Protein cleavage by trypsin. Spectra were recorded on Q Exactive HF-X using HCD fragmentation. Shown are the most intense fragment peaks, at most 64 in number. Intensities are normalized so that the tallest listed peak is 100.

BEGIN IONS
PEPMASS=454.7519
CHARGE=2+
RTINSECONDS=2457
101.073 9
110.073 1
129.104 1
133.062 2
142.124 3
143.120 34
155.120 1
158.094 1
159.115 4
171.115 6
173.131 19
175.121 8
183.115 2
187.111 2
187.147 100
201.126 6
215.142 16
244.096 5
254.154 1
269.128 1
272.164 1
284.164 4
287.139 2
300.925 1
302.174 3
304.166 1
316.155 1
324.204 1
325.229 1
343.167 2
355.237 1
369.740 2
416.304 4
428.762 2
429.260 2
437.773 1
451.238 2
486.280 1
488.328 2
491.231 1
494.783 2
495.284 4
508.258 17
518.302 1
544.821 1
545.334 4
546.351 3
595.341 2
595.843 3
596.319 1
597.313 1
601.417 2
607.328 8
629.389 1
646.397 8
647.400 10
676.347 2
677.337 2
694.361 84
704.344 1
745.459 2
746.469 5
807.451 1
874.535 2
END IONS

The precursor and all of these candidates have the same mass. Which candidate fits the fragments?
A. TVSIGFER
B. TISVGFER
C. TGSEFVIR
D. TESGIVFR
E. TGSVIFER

Chosen: B (TISVGFER).

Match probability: 99%
Interpreted peaks:
mz,ion
175.121,y1
304.166,y2
451.238,y3
508.258,y4
607.328,y5
694.361,y6
807.451,y7
215.142,b2
302.174,b3
158.094,y1-NH3
287.139,y2-NH3
491.231,y4-NH3
676.347,y6-H2O
677.337,y6-NH3
284.164,b3-H2O
187.147,a2
159.115,internal SV-CO
173.131,internal IS-CO
183.115,internal IS-H2O
187.111,internal SV
201.126,internal IS